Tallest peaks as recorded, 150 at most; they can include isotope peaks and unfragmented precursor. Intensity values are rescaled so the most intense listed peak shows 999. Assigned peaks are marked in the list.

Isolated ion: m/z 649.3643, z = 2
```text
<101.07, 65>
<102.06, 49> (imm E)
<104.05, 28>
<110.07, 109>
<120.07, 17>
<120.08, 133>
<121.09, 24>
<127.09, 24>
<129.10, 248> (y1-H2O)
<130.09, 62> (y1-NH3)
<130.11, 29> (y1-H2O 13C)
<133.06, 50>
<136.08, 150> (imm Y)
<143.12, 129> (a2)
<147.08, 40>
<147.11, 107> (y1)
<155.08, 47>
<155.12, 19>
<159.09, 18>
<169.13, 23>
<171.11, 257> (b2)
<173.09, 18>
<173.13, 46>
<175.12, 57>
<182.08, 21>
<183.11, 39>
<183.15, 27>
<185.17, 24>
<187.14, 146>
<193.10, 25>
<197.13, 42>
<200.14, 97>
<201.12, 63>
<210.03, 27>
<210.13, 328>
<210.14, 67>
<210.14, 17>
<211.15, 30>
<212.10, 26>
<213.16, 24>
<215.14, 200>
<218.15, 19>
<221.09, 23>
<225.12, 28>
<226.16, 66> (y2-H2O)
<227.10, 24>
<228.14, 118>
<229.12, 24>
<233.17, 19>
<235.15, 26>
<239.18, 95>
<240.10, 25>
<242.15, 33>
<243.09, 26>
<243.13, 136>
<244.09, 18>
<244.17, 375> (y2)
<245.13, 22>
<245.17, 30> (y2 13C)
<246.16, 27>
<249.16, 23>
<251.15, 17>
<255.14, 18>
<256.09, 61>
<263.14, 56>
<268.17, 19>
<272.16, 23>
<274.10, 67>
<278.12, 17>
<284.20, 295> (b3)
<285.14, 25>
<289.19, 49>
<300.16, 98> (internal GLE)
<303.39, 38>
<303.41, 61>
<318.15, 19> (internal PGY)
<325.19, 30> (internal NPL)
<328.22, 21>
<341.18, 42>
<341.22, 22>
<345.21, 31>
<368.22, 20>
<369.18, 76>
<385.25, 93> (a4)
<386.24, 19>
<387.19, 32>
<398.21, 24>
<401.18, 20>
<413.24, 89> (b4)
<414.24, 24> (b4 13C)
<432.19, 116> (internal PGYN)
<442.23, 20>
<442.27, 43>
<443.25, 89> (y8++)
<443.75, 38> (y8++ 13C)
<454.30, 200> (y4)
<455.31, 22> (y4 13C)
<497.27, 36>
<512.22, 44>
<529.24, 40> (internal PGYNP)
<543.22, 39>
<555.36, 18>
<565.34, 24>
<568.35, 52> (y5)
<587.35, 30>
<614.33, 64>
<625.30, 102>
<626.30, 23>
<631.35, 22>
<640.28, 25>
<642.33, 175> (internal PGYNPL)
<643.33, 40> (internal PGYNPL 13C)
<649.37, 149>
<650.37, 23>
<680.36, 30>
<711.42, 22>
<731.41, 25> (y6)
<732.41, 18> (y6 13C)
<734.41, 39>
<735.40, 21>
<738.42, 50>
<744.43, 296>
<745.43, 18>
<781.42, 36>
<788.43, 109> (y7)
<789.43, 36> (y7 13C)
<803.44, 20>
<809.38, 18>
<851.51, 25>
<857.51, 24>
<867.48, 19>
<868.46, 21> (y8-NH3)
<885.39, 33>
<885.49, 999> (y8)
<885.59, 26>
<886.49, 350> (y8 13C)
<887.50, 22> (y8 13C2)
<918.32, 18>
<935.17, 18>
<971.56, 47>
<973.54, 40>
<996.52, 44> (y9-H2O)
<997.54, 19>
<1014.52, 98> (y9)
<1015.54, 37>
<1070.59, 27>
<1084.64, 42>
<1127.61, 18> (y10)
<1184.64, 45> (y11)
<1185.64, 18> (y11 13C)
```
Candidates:
- LGLEPGYNPLPK 99%
Modified residues: none
Elemental formula: C61H96N14O17
Theoretical neutral mass: 1296.7078 Da
Bond coverage: 10 of 11
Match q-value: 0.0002
Species: Drosophila melanogaster
Order not fixed by the main ion series: P9-L10

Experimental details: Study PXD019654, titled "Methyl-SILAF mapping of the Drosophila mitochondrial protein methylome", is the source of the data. Sample origin: Drosophila melanogaster. Cleavage enzyme: trypsin. Fragmentation type: HCD.